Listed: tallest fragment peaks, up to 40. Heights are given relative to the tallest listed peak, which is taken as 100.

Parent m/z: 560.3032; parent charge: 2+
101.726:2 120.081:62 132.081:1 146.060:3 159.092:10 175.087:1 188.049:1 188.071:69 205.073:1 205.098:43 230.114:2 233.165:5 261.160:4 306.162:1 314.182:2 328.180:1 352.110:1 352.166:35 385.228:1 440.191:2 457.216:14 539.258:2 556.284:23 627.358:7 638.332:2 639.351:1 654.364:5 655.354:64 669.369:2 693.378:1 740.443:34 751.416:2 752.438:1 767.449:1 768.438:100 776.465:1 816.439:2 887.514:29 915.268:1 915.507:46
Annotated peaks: 768.438: b7 | 655.354: b6 | 120.081: Imm-F | 915.507: b8 | 205.098: y1 | 352.166: y2 | 740.443: a7 | 887.514: a8 | 556.284: b5 | 457.216: b4 | 159.092: Imm-W | 627.358: a6 | 233.165: LF-CO internal | 261.160: LF internal | 539.258: b5-NH3 | 440.191: b4-NH3 | 638.332: b6-NH3 | 751.416: b7-NH3 | 328.180: b6++
Sequence: NRADVVLFW
Probability correct: 99%
Chemical formula: C53H78N14O13; Theoretical neutral mass: 1118.5873 Da; Matched intensity: 83%; Bond coverage: 5 of 8; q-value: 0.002; Source protein: Tungsten-containing formylmethanofuran dehydrogenase 2 subunit B (fwdB, Q6LWL8); Residues: 143-151; Species: Methanococcus maripaludis

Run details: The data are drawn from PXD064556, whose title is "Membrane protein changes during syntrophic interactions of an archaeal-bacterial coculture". Species listed for the study: Nitratidesulfovibrio vulgaris str. Hildenborough and Methanococcus maripaludis S2. Conditions of this sample: treatment: monoculture; material: whole cells; medium: CCMA medium, anaerobic, 37 °C; time: stationary phase. Protease: trypsin. Spectra from Orbitrap Exploris 480, fragmentation method HCD.